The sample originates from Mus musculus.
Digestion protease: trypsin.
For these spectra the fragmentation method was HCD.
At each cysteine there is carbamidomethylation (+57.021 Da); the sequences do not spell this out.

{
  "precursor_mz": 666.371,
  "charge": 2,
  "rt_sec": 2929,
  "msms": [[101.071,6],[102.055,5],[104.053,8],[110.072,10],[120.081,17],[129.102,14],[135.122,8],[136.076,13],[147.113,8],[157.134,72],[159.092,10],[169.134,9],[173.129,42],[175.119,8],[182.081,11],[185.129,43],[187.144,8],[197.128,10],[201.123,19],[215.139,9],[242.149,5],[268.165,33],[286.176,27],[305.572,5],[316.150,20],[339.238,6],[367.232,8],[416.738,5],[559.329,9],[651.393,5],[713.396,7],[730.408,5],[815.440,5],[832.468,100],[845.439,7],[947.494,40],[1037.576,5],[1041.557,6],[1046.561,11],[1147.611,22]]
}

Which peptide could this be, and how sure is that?
AITVDPIRGNLY
Estimated confidence: confident, 99%

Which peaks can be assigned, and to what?
imm Y: 136.08
a2: 157.13
internal TV-CO: 173.13
y1: 182.08
b2: 185.13
internal IT-CO: 187.14
internal IT-H2O: 197.13
internal TV: 201.12
internal IT: 215.14
b3-H2O: 268.17
b3: 286.18
internal TVD: 316.15
b4-H2O: 367.23
y7^2: 416.74
internal PIRGNL: 651.39
y7-NH3: 815.44
y7: 832.47
y8: 947.49
b10: 1037.58
y9: 1046.56
y10: 1147.61

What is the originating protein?
Nidogen-2 (Nid2, O88322), residues 1261 to 1272 (other genes whose proteins hold it: 1).

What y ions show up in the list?
y1, y7, y8, y9 and y10.

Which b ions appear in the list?
b2, b3 and b10.